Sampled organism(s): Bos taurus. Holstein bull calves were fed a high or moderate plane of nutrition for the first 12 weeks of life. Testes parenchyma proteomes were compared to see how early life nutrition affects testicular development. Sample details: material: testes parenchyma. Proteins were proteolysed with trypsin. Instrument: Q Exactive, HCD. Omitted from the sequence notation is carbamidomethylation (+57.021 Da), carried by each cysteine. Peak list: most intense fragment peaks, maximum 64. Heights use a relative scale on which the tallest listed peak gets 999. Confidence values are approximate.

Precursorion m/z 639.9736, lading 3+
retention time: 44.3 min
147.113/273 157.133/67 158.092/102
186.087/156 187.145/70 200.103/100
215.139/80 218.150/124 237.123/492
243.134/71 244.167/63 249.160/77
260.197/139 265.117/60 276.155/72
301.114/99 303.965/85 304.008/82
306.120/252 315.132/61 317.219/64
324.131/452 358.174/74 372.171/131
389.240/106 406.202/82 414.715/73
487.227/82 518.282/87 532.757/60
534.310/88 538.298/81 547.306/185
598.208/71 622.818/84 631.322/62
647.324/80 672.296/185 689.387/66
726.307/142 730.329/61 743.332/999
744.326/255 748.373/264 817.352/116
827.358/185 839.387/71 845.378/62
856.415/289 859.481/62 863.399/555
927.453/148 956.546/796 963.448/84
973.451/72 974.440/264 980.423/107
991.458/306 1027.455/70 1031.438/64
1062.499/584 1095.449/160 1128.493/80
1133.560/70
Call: KQGEDNALAQDTEELEK, probability 99%
Theoretical neutral mass: 1916.8963 Da
Mass error: +1.4 ppm
Intensity explained: 48%
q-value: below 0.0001
Species: Bos taurus
Neutral mass: 1916.899 Da
What each peak is:
ion	m/z
b7	743.332
y9	1062.499
y7	863.399
y8	991.458
b8	856.415
y1	147.113
y8-NH3	974.440
y6	748.373
b6	672.296
b9	927.453
b7-NH3	726.307
b7++	372.171
y3	389.240
int. AQ	200.103
y4	518.282
y8-H2O++	487.227
int. EL-CO	215.139
y5	647.324
y8-H2O	973.451
y2	276.155
b8-NH3	839.387
int. EL	243.134
int. QGE	315.132
Likely interfering peptide: NADYSYSM(ox)WK [z=2] - b2 186.087, b3 301.114, y6 817.352, y7 980.423, y8 1095.449